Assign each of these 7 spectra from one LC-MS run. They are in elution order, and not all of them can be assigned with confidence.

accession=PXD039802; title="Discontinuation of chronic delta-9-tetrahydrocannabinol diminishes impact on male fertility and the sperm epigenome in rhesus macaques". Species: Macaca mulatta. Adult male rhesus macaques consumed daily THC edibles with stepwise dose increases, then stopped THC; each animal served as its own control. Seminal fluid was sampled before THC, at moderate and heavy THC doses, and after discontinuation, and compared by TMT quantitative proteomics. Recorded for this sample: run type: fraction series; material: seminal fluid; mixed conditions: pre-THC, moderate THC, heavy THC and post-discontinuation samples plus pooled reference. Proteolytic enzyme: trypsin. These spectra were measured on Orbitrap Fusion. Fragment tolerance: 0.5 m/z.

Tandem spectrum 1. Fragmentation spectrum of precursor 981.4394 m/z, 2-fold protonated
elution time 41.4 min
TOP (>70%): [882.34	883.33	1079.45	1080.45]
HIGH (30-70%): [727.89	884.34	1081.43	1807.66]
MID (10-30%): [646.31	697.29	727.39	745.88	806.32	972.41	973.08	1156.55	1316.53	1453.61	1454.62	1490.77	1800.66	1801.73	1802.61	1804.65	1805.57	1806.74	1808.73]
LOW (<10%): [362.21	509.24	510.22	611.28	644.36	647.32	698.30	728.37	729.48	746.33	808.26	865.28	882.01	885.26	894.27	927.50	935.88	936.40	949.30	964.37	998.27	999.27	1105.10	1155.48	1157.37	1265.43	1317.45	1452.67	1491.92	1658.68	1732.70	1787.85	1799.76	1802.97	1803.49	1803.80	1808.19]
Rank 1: (tmtpro)-GFHC(cam)SADGQSC(cam)FQ(deam)R
Est. probability: 70%
Runners-up: (tmtpro)-GFHC(cam)SADGQ(deam)SC(cam)FQR - 20%
Precursor neutral mass: 1960.864 Da
Fragment matches for the first candidate: [(362.21, "b1"), (509.24, "b2"), (611.28, "y4"), (646.31, "b3"), (647.32, "b3 isotope"), (698.30, "y5"), (727.39, "y12(2+)"), (806.32, "b4"), (808.26, "y6-H2O"), (865.28, "y7-H2O or a5"), (883.33, "y7"), (884.34, "y7 isotope"), (894.27, "b13(2+)"), (936.40, "a6"), (964.37, "b6"), (972.41, "p-H2O(2+)"), (998.27, "y8"), (999.27, "y8 isotope"), (1079.45, "b7"), (1156.55, "y10"), (1157.37, "y10 isotope"), (1316.53, "y11"), (1317.45, "y11 isotope"), (1453.61, "y12"), (1658.68, "b12"), (1787.85, "b13")]

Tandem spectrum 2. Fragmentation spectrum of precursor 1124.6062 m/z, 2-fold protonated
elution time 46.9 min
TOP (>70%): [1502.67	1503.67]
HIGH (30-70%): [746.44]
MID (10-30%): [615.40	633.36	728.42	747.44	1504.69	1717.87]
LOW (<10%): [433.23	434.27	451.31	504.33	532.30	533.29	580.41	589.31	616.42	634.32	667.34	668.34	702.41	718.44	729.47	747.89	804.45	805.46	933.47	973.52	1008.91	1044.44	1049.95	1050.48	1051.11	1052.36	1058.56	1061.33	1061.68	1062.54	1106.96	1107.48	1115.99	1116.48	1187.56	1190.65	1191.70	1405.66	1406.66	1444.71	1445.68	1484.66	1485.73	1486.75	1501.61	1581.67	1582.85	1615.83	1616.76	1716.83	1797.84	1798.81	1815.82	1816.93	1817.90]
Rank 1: (tmtpro)-QVTIPSQEQEHSQ(deam)K(tmtpro)
Est. probability: 99%
Mods: a TMTpro tag on the N-terminus, deamidation on Q13 and a TMTpro tag on K14; Error: -0.6 ppm; Precursor neutral mass: 2247.198 Da
Fragment matches: [(433.23, "b1"), (451.31, "y1"), (504.33, "a2"), (532.30, "b2"), (533.29, "b2 isotope"), (580.41, "y2"), (615.40, "b3-H2O"), (633.36, "b3"), (634.32, "b3 isotope"), (667.34, "y3"), (668.34, "y3 isotope"), (718.44, "a4"), (728.42, "b4-H2O"), (746.44, "b4"), (747.44, "b4 isotope"), (804.45, "y4"), (805.46, "y4 isotope"), (933.47, "y5"), (1044.44, "y6-NH3"), (1058.56, "b7"), (1187.56, "b8"), (1190.65, "y7"), (1191.70, "y7 isotope"), (1405.66, "y9"), (1444.71, "b10"), (1445.68, "b10 isotope"), (1484.66, "y10-H2O"), (1502.67, "y10"), (1503.67, "y10 isotope"), (1581.67, "b11"), (1582.85, "b11 isotope"), (1615.83, "y11"), (1616.76, "y11 isotope"), (1716.83, "y12"), (1717.87, "y12 isotope"), (1815.82, "y13"), (1816.93, "y13 isotope")]

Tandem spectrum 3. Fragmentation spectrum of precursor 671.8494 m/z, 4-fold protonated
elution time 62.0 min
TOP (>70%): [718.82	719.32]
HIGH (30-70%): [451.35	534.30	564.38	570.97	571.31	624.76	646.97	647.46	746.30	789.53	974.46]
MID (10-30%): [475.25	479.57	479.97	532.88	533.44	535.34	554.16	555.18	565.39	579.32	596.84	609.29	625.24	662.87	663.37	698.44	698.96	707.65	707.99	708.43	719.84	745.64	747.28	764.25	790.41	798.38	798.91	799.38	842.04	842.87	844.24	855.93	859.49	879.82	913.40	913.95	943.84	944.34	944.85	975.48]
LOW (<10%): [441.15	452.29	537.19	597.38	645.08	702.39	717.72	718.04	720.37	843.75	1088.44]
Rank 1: (tmtpro)-TQPN(deam)LDNC(cam)PFHEQPHLK(tmtpro)
Est. probability: 70%
Runners-up: (tmtpro)-TQ(deam)PNLDNC(cam)PFHEQPHLK(tmtpro) - 30%
Precursor neutral mass: 2683.368 Da
Fragment matches for the first candidate: [(451.35, "y1"), (452.29, "y1 isotope"), (534.30, "b2"), (535.34, "b2 isotope"), (564.38, "y2"), (565.39, "y2 isotope"), (570.97, "y11(3+)"), (624.76, "b8(2+)"), (646.97, "y13(3+)"), (718.82, "y9(2+)"), (746.30, "b4"), (747.28, "b4 isotope"), (799.38, "y10(2+)"), (855.93, "y11(2+)"), (859.49, "b5"), (879.82, "b12(2+)"), (913.40, "y12(2+)"), (943.84, "b13(2+)"), (974.46, "b6"), (975.48, "b6 isotope"), (1088.44, "b7")]

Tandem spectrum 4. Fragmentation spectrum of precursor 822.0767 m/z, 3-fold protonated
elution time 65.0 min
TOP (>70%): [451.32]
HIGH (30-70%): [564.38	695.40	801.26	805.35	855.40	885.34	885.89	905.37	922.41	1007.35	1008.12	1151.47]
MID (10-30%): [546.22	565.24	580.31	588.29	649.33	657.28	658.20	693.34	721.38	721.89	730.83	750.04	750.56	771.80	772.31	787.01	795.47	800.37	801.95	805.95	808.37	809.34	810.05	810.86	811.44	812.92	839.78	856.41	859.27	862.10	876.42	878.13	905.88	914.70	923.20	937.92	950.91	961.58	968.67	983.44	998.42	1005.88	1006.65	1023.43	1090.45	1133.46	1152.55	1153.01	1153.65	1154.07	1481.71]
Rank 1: (tmtpro)-GEGTC(cam)ITQN(deam)SQQC(cam)MLK(tmtpro)
Est. probability: 55%
Runners-up: (tmtpro)-GEGTC(cam)ITQNSQ(deam)QC(cam)MLK(tmtpro) - 30%; (tmtpro)-GEGTC(cam)ITQ(deam)NSQQC(cam)MLK(tmtpro) - 10%
Precursor neutral mass: 2463.208 Da
Fragment matches for the first candidate: [(451.32, "y1"), (564.38, "y2"), (565.24, "y2 isotope"), (649.33, "b4"), (657.28, "y8(2+)"), (695.40, "y3"), (721.38, "y9(2+)"), (771.80, "y10(2+)"), (805.35, "b12(2+)"), (855.40, "y4"), (856.41, "y4 isotope"), (876.42, "b13-H2O(2+)"), (885.34, "b13(2+)"), (922.41, "b6"), (950.91, "b14(2+)"), (983.44, "y5"), (998.42, "b15-H2O(2+)"), (1007.35, "b15(2+)"), (1023.43, "b7"), (1133.46, "b8-H2O"), (1151.47, "b8"), (1152.55, "b8 isotope"), (1481.71, "b11")]

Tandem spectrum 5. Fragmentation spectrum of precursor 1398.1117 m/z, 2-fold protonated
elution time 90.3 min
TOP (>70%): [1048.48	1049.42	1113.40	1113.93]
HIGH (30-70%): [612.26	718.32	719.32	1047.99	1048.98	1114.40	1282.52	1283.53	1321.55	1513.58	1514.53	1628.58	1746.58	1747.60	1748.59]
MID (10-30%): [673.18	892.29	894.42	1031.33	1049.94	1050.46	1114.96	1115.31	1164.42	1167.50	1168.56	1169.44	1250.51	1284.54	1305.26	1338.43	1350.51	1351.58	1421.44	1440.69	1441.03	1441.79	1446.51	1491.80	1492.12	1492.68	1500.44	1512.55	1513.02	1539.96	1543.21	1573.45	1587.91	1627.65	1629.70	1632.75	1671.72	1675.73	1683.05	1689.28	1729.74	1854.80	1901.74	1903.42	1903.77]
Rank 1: (tmtpro)-GSWGTVC(cam)DDYWDTN(deam)DANVVC(cam)R
Est. probability: 40%
Runners-up: (tmtpro)-GSWGTVC(cam)DDYWDTNDAN(deam)VVC(cam)R - 20%; (tmtpro)-GSWGTVC(cam)DDYWDTNDANVVC(cam)R picked at isotope +1 - 10%
Precursor neutral mass: 2794.209 Da
Fragment matches for the first candidate: [(718.32, "y6"), (892.29, "b6"), (1031.33, "y9-H2O"), (1164.42, "y10"), (1167.50, "b8"), (1168.56, "b8 isotope"), (1282.52, "b9"), (1350.51, "y11"), (1351.58, "y11 isotope"), (1513.58, "y12"), (1514.53, "y12 isotope"), (1628.58, "y13"), (1629.70, "y13 isotope"), (1746.58, "b12"), (1903.77, "y15")]

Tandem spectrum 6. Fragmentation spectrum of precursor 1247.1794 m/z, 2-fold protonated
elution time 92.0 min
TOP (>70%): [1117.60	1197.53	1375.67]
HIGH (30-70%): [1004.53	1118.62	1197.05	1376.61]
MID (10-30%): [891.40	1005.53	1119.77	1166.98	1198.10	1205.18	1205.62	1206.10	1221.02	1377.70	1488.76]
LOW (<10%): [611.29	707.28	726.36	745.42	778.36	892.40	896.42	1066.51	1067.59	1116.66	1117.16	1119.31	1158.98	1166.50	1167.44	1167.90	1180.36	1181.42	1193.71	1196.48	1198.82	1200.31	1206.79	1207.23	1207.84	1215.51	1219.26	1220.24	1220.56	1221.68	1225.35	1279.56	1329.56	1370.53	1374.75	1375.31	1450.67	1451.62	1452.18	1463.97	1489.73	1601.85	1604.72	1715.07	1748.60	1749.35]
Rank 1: (tmtpro)-SGEEALIIPPDAVAVDC(cam)K(tmtpro) picked at isotope +1
Est. probability: 99%
Mods: a TMTpro tag on the N-terminus, carbamidomethylation on C17 and a TMTpro tag on K18; Precursor neutral mass: 2492.344 Da (M+1 peak)
Fragment matches: [(611.29, "y2"), (707.28, "b4"), (726.36, "y3"), (778.36, "b5"), (891.40, "b6"), (892.40, "b6 isotope"), (896.42, "y5"), (1004.53, "b7"), (1005.53, "b7 isotope"), (1066.51, "y7"), (1067.59, "y7 isotope"), (1117.60, "b8"), (1118.62, "b8 isotope"), (1375.67, "y10"), (1376.61, "y10 isotope"), (1488.76, "y11"), (1489.73, "y11 isotope"), (1601.85, "y12"), (1715.07, "y13")]

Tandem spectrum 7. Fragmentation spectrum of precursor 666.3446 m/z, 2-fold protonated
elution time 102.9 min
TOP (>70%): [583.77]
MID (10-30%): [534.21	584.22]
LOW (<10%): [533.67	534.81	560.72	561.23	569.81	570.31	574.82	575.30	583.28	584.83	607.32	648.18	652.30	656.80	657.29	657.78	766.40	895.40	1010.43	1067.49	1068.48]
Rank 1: (tmtpro)-SFLNEDGVF
Est. probability: 90%
Mods: a TMTpro tag on the N-terminus; Error: +1.3 ppm; Precursor neutral mass: 1330.675 Da
Fragment matches: [(652.30, "b3"), (657.29, "p-H2O(2+)"), (766.40, "b4"), (895.40, "b5"), (1010.43, "b6"), (1067.49, "b7"), (1068.48, "b7 isotope")]